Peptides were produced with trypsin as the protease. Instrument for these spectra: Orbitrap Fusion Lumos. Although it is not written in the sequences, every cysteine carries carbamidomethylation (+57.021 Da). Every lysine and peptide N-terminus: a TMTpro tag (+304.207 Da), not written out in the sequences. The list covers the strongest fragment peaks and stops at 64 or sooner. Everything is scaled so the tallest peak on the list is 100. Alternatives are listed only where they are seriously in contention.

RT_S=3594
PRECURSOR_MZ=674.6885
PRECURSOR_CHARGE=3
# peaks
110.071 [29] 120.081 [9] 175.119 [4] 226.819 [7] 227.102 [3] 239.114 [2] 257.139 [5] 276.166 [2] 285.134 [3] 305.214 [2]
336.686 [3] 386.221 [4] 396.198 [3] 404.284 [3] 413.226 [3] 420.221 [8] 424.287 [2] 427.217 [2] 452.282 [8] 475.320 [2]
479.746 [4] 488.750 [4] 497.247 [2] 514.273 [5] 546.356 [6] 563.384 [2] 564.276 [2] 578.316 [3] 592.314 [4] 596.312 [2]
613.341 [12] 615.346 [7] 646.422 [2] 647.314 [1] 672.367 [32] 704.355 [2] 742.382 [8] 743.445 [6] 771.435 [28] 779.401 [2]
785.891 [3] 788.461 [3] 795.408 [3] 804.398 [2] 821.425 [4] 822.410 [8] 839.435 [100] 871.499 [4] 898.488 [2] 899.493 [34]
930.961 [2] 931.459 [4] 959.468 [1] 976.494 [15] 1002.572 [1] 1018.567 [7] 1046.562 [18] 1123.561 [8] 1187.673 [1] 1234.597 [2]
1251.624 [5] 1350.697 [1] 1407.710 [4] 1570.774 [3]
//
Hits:
1. FYGVQFHPEVTHTR	almost certain
Elemental formula: C88[13C]7H137N23[15N]2O24 | Calculated mass: 2021.0444 Da | Precursor error: -0.4 ppm | Backbone bonds with an ion: 13 of 13 | Measured neutral mass: 2021.044 Da
Peaks accounted for: 110.071 (immonium H); 120.081 (immonium F); 175.119 (y1); 227.102 (internal PE); 239.114 (internal TH); 257.139 (internal FH-CO); 276.166 (y2); 285.134 (internal FH); 305.214 (cleaved tag); 396.198 (y3-NH3); 413.226 (y3); 420.221 (y7²⁺); 424.287 (a1); 427.217 (internal PEVT); 452.282 (b1); 479.746 (y8-H2O²⁺); 488.750 (y8²⁺); 497.247 (y4-NH3); 514.273 (y4); 564.276 (internal PEVTH); 592.314 (b7²⁺); 596.312 (y5-NH3); 613.341 (y5); 615.346 (b2); 672.367 (b3); 704.355 (y12²⁺); 742.382 (y6); 743.445 (a4); 771.435 (b4); 785.891 (y13²⁺); 821.425 (y7-H2O); 822.410 (y7-NH3); 839.435 (y7); 871.499 (a5); 899.493 (b5); 959.468 (y8-NH3); 976.494 (y8); 1018.567 (a6); 1046.562 (b6); 1123.561 (y9); 1234.597 (y10-NH3); 1251.624 (y10); 1350.697 (y11); 1407.710 (y12); 1570.774 (y13)